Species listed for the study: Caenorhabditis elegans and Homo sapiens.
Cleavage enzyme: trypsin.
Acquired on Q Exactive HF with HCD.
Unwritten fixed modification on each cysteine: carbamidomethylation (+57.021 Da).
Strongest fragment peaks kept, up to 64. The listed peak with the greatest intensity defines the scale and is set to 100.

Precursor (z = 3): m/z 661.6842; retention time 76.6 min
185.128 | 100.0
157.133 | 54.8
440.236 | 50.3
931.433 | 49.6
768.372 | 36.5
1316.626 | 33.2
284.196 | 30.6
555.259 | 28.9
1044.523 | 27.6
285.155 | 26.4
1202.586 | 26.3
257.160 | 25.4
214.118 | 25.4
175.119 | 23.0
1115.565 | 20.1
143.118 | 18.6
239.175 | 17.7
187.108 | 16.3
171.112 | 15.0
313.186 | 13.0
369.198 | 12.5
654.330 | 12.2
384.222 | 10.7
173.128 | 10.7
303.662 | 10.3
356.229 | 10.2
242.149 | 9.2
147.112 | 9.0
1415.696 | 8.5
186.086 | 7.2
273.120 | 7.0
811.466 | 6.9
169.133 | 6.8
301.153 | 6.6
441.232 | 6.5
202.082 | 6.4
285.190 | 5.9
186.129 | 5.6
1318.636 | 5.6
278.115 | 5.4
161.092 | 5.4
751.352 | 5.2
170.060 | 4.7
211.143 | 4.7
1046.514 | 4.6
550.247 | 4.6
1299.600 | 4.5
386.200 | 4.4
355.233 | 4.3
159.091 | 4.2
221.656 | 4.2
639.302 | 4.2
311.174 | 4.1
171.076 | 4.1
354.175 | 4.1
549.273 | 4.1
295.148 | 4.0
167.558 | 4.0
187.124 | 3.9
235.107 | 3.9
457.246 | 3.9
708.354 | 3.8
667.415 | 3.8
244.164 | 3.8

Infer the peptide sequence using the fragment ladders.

The precursor is at m/z 661.6842, its charge is 3+, and its neutral mass is 1982.031 Da.

We read the y series from the C-terminus, starting from water plus a proton (19.018):
y1 175.119: +156.101 = R
y3 369.198: +194.079 = a gap that fits G + H (order open)
y4 440.236: +71.038 = A
y5 555.259: +115.023 = D
y6 654.330: +99.071 = V
y7 768.372: +114.042 = N
y8 931.433: +163.061 = Y
y9 1044.523: +113.090 = L/I
y10 1115.565: +71.042 = A
y11 1202.586: +87.021 = S
y12 1316.626: +114.040 = N
y13 1415.696: +99.070 = V
The gap from the last y ion to the whole peptide (MH+) is 567.34, which corresponds to a gap of unknown composition

Start at 1.007 (a proton) and follow the b series from the N-terminus:
b2 185.128: +184.121 = a gap that fits A + L/I (order open)
b3 284.196: +99.068 = V
b4 355.233: +71.037 = A
b? 667.415: +312.182 = a gap of unknown composition

Across the two ladders, b 355.233 to the complement of y 1415.696: 213.12 = a gap that fits G + R, or N + V (order open)

What the steps support is [184.121]VA[213.12]VNSALYNVDA[194.079]R; they leave the rest open. L is written for L/I.

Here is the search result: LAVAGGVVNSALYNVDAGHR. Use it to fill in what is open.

184.121 Da is LA, whose residues add up to 184.121.
213.12 Da is GGV, whose residues add up to 213.111.
194.079 Da is GH, whose residues add up to 194.080.
Peptide mass: 1982.033 Da (calculated).

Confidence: almost certain, 99%
Peak assignments: 143.118 [int(AV-CO)] | 157.133 [a2] | 171.112 [int(AV)] | 175.119 [y1] | 185.128 [b2] | 186.086 [int(AGG)] | 202.082 [int(NS)] | 214.118 [int(VN)] | 242.149 [int(AVA)] | 273.120 [int(NSA)] | 278.115 [int(YN)] | 284.196 [b3] | 285.155 [int(VAGG)] | 295.148 [y2-NH3] | 313.186 [int(VVN)] | 355.233 [b4] | 369.198 [y3] | 386.200 [int(NSAL)] | 440.236 [y4] | 549.273 [y10-H2O^2+] | 555.259 [y5] | 654.330 [y6] | 667.415 [b8] | 708.354 [y13^2+] | 751.352 [y7-NH3] | 768.372 [y7] | 931.433 [y8] | 1044.523 [y9] | 1115.565 [y10] | 1202.586 [y11] | 1299.600 [y12-NH3] | 1316.626 [y12] | 1415.696 [y13]